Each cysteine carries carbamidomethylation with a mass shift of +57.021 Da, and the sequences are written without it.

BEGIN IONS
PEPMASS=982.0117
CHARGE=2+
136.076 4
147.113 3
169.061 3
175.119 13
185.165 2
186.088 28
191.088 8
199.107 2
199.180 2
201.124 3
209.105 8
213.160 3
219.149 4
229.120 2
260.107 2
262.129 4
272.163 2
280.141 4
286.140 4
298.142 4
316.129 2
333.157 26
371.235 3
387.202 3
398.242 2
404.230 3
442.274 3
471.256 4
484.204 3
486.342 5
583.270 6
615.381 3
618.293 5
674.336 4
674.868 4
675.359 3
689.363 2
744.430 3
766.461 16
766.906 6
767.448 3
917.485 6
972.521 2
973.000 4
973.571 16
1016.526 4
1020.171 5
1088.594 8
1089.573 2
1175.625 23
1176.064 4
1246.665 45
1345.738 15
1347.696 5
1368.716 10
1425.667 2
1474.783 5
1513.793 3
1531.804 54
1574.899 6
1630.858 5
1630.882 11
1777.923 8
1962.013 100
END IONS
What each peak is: y1 175.119, y4 486.342, y5 615.381, y6 744.430, y8 973.571, y9 1088.594, y10 1175.625, y11 1246.665, y12 1345.738, y13 1474.783, y14 1531.804, y15 1630.858, y16 1777.923, b2 186.088, b3 333.157, b6 618.293, y14-H2O 1513.793, b2-NH3 169.061, b3-NH3 316.129, precursor-H2O^2+ 973.000, internal LV-CO 185.165, internal EV-CO 201.124, internal LV 213.160, internal EV 229.120, internal VGE 286.140
Interpretation: GQFVGEVASDTKEELVVR
How sure: 99%
Molecular formula: C85H139N23O30 | Monoisotopic mass: 1962.0058 Da | Error: +1.5 ppm | Share of listed intensity explained: 52% | Backbone bonds with an ion: 13 of 17 | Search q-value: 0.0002 | Protein: N-carbamoyl-D-amino acid hydrolase (SRIMR7_07420, A0ABY3YWE5) | Location: 236-253 | Organism: Streptomyces rimosus | Order not fixed by the main ion series: G1-Q2, T11-K12, L15-V17

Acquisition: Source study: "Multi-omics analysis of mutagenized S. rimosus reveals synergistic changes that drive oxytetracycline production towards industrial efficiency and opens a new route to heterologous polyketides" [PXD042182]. The biological material was derived from Streptomyces rimosus subsp. rimosus. Sample details: material: cells. Enzyme: trypsin. What were the spectra measured on? Q Exactive HF. Note that fragments of known charge are reported as if singly charged.